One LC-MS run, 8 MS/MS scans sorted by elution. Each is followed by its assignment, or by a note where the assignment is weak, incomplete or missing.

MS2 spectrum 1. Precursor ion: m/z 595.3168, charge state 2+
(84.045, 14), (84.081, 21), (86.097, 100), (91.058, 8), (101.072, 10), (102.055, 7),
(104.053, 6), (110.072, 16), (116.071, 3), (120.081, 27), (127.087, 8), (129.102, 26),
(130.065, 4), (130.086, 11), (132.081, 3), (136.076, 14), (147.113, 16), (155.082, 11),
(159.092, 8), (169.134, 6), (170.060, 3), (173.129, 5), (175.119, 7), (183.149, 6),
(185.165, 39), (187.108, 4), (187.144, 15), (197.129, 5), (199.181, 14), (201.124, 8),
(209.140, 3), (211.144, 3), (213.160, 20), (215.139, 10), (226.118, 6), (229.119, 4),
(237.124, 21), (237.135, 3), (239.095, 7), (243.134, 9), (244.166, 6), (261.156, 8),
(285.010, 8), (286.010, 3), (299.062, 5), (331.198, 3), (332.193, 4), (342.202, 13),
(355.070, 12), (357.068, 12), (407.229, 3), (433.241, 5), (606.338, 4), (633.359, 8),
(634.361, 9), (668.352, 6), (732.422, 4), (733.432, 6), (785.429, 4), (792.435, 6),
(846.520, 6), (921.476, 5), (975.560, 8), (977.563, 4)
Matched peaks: -
Proposed sequence: unassigned
Measured neutral mass: 1188.619 Da

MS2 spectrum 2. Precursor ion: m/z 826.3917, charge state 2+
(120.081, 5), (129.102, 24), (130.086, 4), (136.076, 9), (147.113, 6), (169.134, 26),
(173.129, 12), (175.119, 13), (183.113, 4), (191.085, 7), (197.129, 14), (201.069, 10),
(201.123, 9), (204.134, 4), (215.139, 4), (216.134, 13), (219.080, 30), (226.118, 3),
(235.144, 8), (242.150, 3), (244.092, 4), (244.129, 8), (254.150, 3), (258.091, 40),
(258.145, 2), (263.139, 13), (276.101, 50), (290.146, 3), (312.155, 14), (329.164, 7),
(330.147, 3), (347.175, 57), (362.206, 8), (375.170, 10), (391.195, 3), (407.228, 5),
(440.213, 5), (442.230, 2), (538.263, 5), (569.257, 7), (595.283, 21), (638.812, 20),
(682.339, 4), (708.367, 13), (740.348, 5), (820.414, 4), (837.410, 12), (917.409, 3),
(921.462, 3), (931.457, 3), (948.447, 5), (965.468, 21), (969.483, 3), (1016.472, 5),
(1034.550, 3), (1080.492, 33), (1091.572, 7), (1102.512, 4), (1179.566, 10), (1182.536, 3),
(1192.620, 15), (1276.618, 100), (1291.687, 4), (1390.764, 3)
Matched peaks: -
Proposed sequence: none found
Measured neutral mass: 1650.769 Da

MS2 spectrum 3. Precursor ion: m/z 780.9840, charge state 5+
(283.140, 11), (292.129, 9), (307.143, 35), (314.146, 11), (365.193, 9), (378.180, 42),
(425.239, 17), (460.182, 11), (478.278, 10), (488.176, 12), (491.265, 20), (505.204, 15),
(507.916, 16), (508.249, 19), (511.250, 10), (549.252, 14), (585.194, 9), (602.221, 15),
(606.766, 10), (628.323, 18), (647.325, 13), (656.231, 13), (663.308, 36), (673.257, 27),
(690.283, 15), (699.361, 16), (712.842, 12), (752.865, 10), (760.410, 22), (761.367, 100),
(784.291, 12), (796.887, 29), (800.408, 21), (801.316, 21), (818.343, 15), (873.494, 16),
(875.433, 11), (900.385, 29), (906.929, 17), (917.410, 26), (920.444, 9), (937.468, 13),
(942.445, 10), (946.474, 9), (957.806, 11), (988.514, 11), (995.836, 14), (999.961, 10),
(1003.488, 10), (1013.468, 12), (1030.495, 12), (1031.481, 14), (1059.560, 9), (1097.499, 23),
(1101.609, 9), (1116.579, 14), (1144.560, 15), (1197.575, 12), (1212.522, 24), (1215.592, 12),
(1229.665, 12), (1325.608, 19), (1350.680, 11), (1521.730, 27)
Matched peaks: -
Proposed sequence: unassigned
Measured neutral mass: 3899.884 Da

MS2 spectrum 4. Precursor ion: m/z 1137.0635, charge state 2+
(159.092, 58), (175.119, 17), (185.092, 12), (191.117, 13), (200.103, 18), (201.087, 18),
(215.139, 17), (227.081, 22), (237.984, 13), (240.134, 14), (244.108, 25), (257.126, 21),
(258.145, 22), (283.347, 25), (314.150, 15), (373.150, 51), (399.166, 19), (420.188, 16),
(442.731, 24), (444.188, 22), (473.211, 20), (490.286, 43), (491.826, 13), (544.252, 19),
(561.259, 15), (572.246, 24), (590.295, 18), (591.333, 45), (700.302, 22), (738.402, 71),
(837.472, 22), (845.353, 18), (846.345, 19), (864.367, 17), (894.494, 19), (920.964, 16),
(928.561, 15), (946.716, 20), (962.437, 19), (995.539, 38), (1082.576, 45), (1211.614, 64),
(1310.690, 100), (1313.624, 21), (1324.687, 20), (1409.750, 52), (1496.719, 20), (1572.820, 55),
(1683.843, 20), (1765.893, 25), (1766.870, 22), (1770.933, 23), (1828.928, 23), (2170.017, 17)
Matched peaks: -
Proposed sequence: no peptide assigned
Measured neutral mass: 2272.112 Da

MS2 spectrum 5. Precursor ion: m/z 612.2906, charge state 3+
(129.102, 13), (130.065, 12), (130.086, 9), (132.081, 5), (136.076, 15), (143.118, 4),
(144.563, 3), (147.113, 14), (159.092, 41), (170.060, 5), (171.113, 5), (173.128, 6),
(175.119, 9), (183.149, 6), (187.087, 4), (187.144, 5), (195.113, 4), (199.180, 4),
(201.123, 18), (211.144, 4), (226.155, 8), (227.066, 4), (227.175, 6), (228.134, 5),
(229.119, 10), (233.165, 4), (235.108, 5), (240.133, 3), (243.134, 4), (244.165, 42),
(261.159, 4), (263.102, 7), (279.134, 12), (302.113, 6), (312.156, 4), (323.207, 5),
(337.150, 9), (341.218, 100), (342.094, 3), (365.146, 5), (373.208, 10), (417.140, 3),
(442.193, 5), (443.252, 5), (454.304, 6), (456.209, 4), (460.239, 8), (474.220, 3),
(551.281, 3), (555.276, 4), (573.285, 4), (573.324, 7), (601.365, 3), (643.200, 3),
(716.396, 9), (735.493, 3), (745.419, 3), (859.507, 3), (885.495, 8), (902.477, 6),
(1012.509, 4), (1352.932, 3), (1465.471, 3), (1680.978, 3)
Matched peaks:
y1 147.113
y2 244.165
b2 228.134
b3 341.218
y1-H2O 129.102
y1-NH3 130.086
y2-H2O 226.155
y10-NH3++ 573.285
b3-H2O 323.207
imm. Y 136.076
Proposed sequence: QVIC(cam)GDTEQSVPYNPK
P(correct): 0.50
Measured neutral mass: 1833.850 Da

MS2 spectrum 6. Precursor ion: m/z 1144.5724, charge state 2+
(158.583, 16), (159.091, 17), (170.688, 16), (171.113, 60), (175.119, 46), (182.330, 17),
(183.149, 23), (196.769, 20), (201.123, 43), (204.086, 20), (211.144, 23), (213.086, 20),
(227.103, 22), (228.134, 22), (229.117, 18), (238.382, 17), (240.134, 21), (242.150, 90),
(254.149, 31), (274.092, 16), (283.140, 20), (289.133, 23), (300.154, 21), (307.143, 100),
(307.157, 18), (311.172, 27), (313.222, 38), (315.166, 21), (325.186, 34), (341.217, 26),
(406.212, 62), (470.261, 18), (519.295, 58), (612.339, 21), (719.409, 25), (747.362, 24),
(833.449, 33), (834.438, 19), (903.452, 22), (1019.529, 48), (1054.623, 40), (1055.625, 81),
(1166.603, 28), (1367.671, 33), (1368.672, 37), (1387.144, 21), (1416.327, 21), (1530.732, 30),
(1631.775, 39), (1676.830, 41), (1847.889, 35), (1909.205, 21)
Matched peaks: -
Proposed sequence: no reliable match
Measured neutral mass: 2287.130 Da

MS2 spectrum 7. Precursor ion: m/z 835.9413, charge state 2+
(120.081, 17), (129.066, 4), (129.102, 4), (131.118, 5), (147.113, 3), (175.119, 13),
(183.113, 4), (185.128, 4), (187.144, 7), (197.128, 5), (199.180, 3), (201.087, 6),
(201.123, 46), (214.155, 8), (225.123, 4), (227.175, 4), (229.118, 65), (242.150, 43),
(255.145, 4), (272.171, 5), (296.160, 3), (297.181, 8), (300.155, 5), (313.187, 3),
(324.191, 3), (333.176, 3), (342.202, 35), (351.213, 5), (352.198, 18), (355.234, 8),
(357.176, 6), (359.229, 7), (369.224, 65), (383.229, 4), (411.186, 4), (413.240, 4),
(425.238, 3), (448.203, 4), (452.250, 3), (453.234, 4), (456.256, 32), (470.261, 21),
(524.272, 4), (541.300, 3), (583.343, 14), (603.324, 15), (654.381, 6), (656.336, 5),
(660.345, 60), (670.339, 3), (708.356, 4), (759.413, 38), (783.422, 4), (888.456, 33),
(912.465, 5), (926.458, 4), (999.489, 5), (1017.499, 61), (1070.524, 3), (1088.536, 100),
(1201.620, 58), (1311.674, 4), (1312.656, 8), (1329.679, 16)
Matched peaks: -
Proposed sequence: not identified
Measured neutral mass: 1669.868 Da

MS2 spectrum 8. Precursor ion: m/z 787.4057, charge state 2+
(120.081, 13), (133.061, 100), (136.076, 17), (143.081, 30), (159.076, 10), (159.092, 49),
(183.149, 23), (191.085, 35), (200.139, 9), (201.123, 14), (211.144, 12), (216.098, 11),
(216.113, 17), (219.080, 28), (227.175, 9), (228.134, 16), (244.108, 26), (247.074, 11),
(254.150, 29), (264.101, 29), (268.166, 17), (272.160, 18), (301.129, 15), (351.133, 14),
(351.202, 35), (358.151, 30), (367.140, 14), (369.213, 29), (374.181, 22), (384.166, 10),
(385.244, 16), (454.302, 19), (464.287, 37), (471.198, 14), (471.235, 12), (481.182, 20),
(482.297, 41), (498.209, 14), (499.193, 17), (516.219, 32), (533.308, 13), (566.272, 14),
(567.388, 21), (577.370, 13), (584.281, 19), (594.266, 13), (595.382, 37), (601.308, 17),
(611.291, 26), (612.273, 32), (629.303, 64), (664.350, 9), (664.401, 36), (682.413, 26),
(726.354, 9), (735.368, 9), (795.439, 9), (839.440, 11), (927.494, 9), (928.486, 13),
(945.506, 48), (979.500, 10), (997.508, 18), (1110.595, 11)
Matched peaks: -
Proposed sequence: unknown
Measured neutral mass: 1572.797 Da

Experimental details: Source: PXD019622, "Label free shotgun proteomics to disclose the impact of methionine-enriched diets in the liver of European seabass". Sample: Dicentrarchus labrax. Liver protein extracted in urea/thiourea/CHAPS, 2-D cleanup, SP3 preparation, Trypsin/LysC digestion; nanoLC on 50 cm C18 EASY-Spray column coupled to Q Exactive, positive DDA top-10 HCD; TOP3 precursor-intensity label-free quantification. The sample: material: liver; time: 85 days of feeding. The protease used was trypsin. The experiment used Q Exactive as its mass spectrometer.